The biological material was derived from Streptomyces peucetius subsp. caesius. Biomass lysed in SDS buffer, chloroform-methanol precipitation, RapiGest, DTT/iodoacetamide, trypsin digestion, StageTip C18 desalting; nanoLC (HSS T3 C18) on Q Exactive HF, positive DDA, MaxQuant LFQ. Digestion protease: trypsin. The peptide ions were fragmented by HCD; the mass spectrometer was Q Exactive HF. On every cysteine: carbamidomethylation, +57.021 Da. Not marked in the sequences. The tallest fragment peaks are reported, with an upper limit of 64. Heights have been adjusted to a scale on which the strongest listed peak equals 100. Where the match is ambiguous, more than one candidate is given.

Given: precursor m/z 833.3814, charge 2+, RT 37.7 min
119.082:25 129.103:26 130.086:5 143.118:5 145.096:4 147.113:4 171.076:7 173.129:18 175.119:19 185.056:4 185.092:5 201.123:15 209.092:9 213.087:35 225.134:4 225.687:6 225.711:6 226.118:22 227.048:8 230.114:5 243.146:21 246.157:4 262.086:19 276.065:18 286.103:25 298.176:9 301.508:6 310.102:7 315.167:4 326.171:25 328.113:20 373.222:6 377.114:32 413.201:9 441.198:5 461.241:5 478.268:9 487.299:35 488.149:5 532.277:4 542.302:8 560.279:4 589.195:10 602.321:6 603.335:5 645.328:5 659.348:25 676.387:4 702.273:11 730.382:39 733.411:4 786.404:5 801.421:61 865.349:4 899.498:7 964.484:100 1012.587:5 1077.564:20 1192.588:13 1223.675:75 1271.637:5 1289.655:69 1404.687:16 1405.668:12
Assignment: TCDPDIYAAGDVAAAR
Estimated probability: 99%
Modified residues: only the fixed ones
Monoisotopic mass: 1664.7464 Da
Error: +1.1 ppm
Precursor neutral mass: 1664.748 Da
Order not fixed by the main ion series: T1-C2, V12-A14
Annotation: [(175.119, "y1"), (246.157, "y2"), (487.299, "y5"), (602.321, "y6"), (659.348, "y7"), (730.382, "y8"), (801.421, "y9"), (964.484, "y10"), (1077.564, "y11"), (1192.588, "y12"), (1289.655, "y13"), (645.328, "y13++"), (1404.687, "y14"), (262.086, "b2"), (377.114, "b3"), (589.195, "b5"), (702.273, "b6"), (865.349, "b7"), (1271.637, "y13-H2O"), (185.092, "DP-CO internal"), (213.087, "DP internal"), (276.065, "CD internal"), (326.171, "PDI internal"), (328.113, "DPD internal"), (441.198, "DPDI internal")]
Probably co-isolated: TVNKPNLLENVAPTR/2 at m/z 833.47, with b2 201.123, b3 315.167, y3 373.222, y8 899.498, y11 1223.675